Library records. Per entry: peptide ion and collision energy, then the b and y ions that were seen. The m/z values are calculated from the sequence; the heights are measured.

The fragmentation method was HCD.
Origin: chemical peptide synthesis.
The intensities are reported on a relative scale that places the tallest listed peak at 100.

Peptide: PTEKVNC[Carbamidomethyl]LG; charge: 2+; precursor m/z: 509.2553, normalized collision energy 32
	[189.123,36] y2
	[199.108,49] b2
	[328.150,20] b3
	[335.182,18] b6++
	[349.154,15] y3
	[415.197,84] b7++
	[456.245,32] b4
	[463.197,9] y4
	[471.739,20] b8++
	[555.314,33] b5
	[562.265,4] y5
	[669.357,35] b6
	[690.360,26] y6
	[819.403,56] y7
	[829.387,76] b7
	[920.451,100] y8

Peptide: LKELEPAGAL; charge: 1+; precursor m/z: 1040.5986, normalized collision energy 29
	[242.186,6] b2
	[331.198,2] y4
	[371.229,9] b3
	[428.250,100] y5
	[484.313,7] b4
	[557.293,12] y6
	[613.356,58] b5
	[670.377,3] y7
	[710.408,5] b6
	[781.445,16] b7
	[799.420,3] y8
	[838.467,12] b8
	[909.504,35] b9
	[927.515,6] y9

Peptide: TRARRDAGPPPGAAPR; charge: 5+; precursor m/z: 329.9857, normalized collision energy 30
	[136.589,3] y2++
	[175.119,15] y1
	[252.812,8] b6+++
	[272.172,36] y2
	[276.491,4] b7+++
	[295.499,99] b8+++
	[321.201,6] b5++
	[327.849,100] b9+++
	[343.209,14] y3
	[360.200,42] b10+++
	[392.551,3] b11+++
	[411.558,22] b12+++
	[414.246,12] y4
	[435.237,2] b13+++
	[442.744,9] b8++
	[471.267,25] y5
	[491.270,3] b9++
	[568.320,6] y6
	[616.834,14] b12++

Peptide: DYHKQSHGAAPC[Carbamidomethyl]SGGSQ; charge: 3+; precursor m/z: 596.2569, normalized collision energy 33
	[147.076,100] y1
	[234.108,44] y2
	[291.130,6] y3
	[348.151,2] y4
	[416.156,20] b3
	[435.183,3] y5
	[448.704,4] b7++
	[512.733,14] b9++
	[544.251,5] b4
	[548.252,61] b10++
	[596.778,16] b11++
	[672.310,5] b5
	[676.794,29] b12++
	[692.267,5] y7
	[720.310,15] b13++
	[748.820,17] b14++
	[754.837,3] y15++
	[777.331,42] b15++
	[820.847,19] b16++
	[1024.459,6] b9
	[1095.497,21] b10

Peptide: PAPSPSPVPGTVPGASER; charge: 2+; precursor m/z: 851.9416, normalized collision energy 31
	[169.097,15] b2
	[175.119,12] y1
	[266.150,5] b3
	[353.182,11] b4
	[485.751,19] y10++
	[583.812,5] y12++
	[616.305,22] y6
	[627.328,4] y13++
	[675.854,25] y14++
	[715.373,5] y7
	[733.388,4] b8
	[767.897,34] y16++
	[803.415,10] y17++
	[970.495,100] y10
	[1069.564,8] y11
	[1166.616,38] y12
	[1253.648,12] y13
	[1350.701,40] y14
	[1534.786,7] y16

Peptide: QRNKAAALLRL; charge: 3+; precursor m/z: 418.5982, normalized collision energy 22
	[132.102,6] y1
	[264.156,17] b4++
	[299.675,89] b5++
	[328.726,11] y6++
	[335.193,56] b6++
	[364.245,6] y7++
	[370.712,22] b7++
	[401.287,44] y3
	[427.254,22] b8++
	[514.371,61] y4
	[527.305,44] b4
	[585.408,94] y5
	[598.342,17] b5
	[656.445,100] y6
	[727.482,28] y7

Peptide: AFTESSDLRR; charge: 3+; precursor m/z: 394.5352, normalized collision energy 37
	[175.119,86] y1
	[219.113,10] b2
	[222.656,100] y3++
	[280.169,3] y4++
	[323.685,5] y5++
	[331.220,3] y2
	[367.201,40] y6++
	[431.723,20] y7++
	[444.304,12] y3
	[482.246,37] y8++
	[555.781,4] y9++
	[646.363,4] y5
	[733.395,5] y6
	[862.438,3] y7

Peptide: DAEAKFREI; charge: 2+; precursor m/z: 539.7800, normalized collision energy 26
	[132.102,2] y1
	[187.071,51] b2
	[316.114,59] b3
	[346.708,4] y5++
	[382.227,47] y6++
	[387.151,26] b4
	[409.711,8] b7++
	[417.246,16] y3
	[446.748,49] y7++
	[474.233,29] b8++
	[482.267,100] y8++
	[515.246,3] b5
	[564.314,82] y4
	[662.314,5] b6
	[692.409,67] y5
	[763.446,84] y6
	[818.416,5] b7
	[892.489,28] y7
	[947.458,2] b8